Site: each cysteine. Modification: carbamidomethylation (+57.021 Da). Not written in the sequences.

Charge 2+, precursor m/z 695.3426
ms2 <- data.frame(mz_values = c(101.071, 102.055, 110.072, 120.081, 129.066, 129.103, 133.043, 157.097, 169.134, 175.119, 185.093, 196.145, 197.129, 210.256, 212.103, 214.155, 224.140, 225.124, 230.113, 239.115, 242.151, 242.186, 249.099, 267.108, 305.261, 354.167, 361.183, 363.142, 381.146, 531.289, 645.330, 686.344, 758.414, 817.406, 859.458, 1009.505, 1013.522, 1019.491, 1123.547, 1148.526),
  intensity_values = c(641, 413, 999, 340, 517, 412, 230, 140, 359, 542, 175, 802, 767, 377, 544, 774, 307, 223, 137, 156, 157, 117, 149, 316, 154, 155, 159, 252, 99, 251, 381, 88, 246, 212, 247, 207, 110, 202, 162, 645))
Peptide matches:
  QIECTINGLGER 99%
Modifications: only the fixed ones | Molecular formula: C56H96N18O21S | Mass error: -0.8 ppm | Bond coverage: 8 of 11 | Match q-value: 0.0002 | Protein: 2-isopropylmalate synthase (leuA, Q0KCT8) | Position in protein: 225-236
Peak annotations: 101.071 a1 | 102.055 imm. E | 133.043 imm. C(cam) | 175.119 y1 | 214.155 a2 | 224.140 b2-H2O | 225.124 b2-NH3 | 242.151 b2 | 354.167 b3-NH3 | 361.183 y3 | 531.289 y5 | 645.330 y6 | 686.344 precursor-H2O++ | 758.414 y7 | 859.458 y8 | 1019.491 y9 | 1148.526 y10

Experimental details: The sample was sourced from Cupriavidus necator H16. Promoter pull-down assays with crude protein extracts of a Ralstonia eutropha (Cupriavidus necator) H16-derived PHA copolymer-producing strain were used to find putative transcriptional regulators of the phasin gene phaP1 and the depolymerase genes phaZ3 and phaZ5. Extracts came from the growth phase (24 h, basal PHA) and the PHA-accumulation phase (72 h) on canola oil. Protease used: trypsin. The data come from Q Exactive HF. Where isotope peaks gave a fragment's charge, it was converted to its singly charged m/z.